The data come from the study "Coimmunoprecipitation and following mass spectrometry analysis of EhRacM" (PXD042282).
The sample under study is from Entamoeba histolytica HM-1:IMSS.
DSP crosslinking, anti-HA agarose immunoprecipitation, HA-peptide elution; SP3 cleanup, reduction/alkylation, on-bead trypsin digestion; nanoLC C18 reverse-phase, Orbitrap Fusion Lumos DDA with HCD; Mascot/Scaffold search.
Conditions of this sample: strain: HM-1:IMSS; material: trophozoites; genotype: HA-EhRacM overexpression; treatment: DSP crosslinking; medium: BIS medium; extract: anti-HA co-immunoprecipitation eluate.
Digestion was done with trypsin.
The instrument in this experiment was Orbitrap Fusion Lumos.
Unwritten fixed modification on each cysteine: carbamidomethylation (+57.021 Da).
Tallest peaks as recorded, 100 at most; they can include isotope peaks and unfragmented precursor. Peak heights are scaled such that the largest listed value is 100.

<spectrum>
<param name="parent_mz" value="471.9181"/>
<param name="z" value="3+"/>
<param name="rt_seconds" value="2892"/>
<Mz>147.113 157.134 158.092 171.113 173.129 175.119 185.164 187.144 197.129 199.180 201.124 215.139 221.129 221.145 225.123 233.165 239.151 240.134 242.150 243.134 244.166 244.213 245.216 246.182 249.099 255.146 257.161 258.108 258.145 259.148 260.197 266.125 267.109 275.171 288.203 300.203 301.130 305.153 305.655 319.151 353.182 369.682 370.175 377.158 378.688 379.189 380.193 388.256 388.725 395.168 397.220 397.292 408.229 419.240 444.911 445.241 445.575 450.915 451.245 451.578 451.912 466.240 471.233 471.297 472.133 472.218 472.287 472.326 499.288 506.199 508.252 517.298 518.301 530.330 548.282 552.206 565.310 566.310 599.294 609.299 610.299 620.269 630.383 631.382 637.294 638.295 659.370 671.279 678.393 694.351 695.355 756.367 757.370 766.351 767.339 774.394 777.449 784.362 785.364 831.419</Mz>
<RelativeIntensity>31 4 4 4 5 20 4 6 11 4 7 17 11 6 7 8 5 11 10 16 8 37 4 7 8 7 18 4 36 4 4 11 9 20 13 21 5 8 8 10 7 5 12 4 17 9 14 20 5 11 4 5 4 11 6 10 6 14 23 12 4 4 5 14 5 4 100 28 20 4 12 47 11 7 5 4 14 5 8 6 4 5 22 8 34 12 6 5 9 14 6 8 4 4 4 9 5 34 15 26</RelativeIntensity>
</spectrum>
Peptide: LEHQEFIEIQK
Confidence: very high, 99%
Alternative assignments: none
Calculated mass: 1412.7300 Da
Precursor error: +1.8 ppm
Share of listed intensity explained: 40%
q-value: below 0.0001
From protein: Calponin-homology (CH) domain-containing protein (EHI_154330, C4M596)
Protein positions: 678-688
Organism: Entamoeba histolytica
Measured neutral mass: 1412.732 Da
Assignments:
ion	m/z
y(1)	147.113
y(2)	275.171
y(3)	388.256
y(4)	517.298
y(5)	630.383
y(6)	777.449
b(2)	243.134
b(3)	380.193
b(4)	508.252
b(5)	637.294
b(5)^2+	319.151
b(6)	784.362
y(2)-H2O	257.161
y(2)-NH3	258.145
y(4)-H2O	499.288
y(7)-NH3^2+	445.241
b(2)-H2O	225.123
b(5)-NH3	620.269
b(6)-H2O	766.351
b(6)-NH3	767.339
a(2)	215.139
a(5)	609.299
a(6)	756.367
parent-NH3^3+	466.240
int. EHQ-H2O	377.158
int. EHQ	395.168
y(2)-NH3 isotope	259.148
y(4) isotope	518.301
a(5) isotope	610.299
y(5) isotope	631.382
b(5) isotope	638.295
a(6) isotope	757.370
b(6) isotope	785.364